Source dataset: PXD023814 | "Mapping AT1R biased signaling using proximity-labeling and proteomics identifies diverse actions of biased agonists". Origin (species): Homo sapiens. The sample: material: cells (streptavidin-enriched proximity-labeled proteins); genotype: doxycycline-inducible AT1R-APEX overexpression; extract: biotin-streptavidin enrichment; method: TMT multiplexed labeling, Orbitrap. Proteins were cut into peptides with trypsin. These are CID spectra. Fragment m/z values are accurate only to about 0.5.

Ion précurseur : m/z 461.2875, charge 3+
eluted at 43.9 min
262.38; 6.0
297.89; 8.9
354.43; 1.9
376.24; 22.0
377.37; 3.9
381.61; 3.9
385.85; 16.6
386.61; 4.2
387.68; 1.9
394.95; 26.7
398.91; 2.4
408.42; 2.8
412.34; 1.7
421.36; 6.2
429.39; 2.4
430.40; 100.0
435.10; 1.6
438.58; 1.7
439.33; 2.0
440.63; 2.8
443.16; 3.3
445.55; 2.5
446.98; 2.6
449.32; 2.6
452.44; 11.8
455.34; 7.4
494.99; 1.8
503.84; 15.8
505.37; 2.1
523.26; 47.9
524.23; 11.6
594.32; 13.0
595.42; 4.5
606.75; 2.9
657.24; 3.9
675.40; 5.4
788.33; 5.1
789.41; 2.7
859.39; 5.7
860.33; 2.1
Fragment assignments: y1 +K(+229.16) = 376.24, y2 +F = 523.26, y3 +A = 594.32, y3++ = 297.89, b5 = 675.40, b6 +I = 788.33, b6++ = 394.95, b7 +A = 859.39, b8++ +F = 503.84, y2-H2O = 505.37, b6-H2O++ = 385.85, b7++ or b2 = 430.40, y1 13C = 377.37, y2 13C = 524.23, y3 13C = 595.42, b6 13C = 789.41, b7 13C = 860.33
Hits:
* (+229.16)-ISGTSIAFK(+229.16), probability 99%
Modified residues: a TMT 6/10/11-plex tag on the N-terminus and a TMT 6/10/11-plex tag on K9
Calculated mass: 1380.8382 Da
Bonds covered: 4 of 8
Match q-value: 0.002
Observed mass: 1380.841 Da
Order taken from the database: I1-S5